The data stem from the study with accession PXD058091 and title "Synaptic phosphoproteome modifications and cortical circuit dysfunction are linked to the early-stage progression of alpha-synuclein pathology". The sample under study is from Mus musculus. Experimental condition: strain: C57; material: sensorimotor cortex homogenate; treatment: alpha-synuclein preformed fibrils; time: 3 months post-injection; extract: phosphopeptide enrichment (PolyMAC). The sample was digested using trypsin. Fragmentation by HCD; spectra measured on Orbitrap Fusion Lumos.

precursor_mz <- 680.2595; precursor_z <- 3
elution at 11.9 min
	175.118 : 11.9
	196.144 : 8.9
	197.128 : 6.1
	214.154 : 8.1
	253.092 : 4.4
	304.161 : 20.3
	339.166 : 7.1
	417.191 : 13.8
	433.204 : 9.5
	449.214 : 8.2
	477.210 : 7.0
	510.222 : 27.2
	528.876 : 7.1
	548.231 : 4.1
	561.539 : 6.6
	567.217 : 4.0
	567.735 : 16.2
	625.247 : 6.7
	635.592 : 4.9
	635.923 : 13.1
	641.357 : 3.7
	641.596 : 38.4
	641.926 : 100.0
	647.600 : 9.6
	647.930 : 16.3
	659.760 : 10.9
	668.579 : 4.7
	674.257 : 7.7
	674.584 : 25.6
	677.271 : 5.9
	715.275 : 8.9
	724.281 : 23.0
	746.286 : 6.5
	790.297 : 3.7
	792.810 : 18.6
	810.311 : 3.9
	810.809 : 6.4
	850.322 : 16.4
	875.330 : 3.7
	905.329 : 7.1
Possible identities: {"QLDHES(+79.97)DDADREDEER": "99%"}
PTMs: phosphorylation on S6; Chemical formula: C75H116N25O40P; Precursor mass error: +0.9 ppm; Matched intensity: 54%; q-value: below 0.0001; Protein's organism: Mus musculus; Neutral mass: 2037.757 Da
Annotated peaks:
	175.118 : 11.9 (y1)
	196.144 : 8.9 (unknown)
	197.128 : 6.1 (unknown)
	214.154 : 8.1 (a2)
	253.092 : 4.4 (internal DH)
	304.161 : 20.3 (y2)
	339.166 : 7.1 (b3-H2O)
	417.191 : 13.8 (y6++)
	433.204 : 9.5 (y3)
	449.214 : 8.2 (unknown)
	477.210 : 7.0 (b4-NH3)
	510.222 : 27.2 (y8++)
	528.876 : 7.1 (unknown)
	548.231 : 4.1 (y4)
	561.539 : 6.6 (y13+++)
	567.217 : 4.0 (unknown)
	567.735 : 16.2 (y9++)
	625.247 : 6.7 (y10++)
	635.592 : 4.9 (unknown)
	635.923 : 13.1 (unknown)
	641.357 : 3.7 (unknown)
	641.596 : 38.4 (unknown)
	641.926 : 100.0 (unknown)
	647.600 : 9.6 (p-H3PO4+++)
	647.930 : 16.3 (p-H3PO4+++ iso1)
	659.760 : 10.9 (y11-H3PO4++)
	668.579 : 4.7 (unknown)
	674.257 : 7.7 (p-H2O+++)
	674.584 : 25.6 (p-NH3+++)
	677.271 : 5.9 (y5)
	715.275 : 8.9 (unknown)
	724.281 : 23.0 (y12-H3PO4++)
	746.286 : 6.5 (unknown)
	790.297 : 3.7 (unknown)
	792.810 : 18.6 (y13-H3PO4++)
	810.311 : 3.9 (unknown)
	810.809 : 6.4 (unknown)
	850.322 : 16.4 (y14-H3PO4++)
	875.330 : 3.7 (unknown)
	905.329 : 7.1 (unknown)